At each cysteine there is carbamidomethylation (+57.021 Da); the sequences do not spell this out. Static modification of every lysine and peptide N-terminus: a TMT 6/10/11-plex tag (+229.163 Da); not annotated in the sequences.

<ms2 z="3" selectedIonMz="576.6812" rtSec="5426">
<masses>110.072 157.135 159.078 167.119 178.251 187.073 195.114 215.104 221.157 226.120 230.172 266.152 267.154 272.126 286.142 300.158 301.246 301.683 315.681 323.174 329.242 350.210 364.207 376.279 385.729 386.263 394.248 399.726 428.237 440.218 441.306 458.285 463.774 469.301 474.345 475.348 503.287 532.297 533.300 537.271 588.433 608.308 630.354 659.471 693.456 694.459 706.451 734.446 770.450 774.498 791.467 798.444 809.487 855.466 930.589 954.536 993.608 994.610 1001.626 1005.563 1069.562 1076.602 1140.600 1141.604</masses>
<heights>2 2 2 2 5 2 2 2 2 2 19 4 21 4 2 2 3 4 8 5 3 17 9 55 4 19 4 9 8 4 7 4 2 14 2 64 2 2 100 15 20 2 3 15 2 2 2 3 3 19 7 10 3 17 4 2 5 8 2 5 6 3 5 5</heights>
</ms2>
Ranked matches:
1) VGM(ox)PPAGVDALVK [99%]
Modified residues: oxidation on M3; Mass error: +9.3 ppm; Neutral mass: 1727.022 Da; Order taken from the database: none
Ion assignments: 533.300 b3 | 475.348 y2 | 376.279 y1 | 588.433 y3 | 230.172 cleaved tag | 774.498 y5 | 386.263 b2 | 855.466 b7 | 537.271 int PPAGVD | 659.471 y4 | 469.301 b3-CH4SO | 798.444 b6 | 791.467 b7-CH4SO | 1069.562 b9 | 1005.563 b9-CH4SO | 1141.604 b10 13C | 1140.600 b10 | 323.174 int PPAG | 930.589 y7 | 266.152 int PPA | 272.126 int GVD | 440.218 int PAGVD | 630.354 b4 | 1076.602 b10-CH4SO | 329.242 b1 | 734.446 b6-CH4SO | 301.246 a1 | 770.450 a6 | 159.078 int DA-CO | 300.158 int DAL | 187.073 int DA | 286.142 int VDA | 954.536 b8 | 215.104 int VD | 195.114 int PP | 1001.626 y8 | 167.119 int PP-CO | 226.120 int PAG

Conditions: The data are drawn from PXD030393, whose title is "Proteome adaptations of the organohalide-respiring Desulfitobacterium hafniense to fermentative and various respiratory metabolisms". Sample organism: Desulfitobacterium hafniense DCB-2. Recorded for this sample: strain: DCB-2; material: cells; extract: OFF-Gel peptide fraction; fraction: 04. The protein sample was treated with trypsin for digestion. The fragmentation method was HCD, and the measurements were made on Orbitrap Fusion Lumos.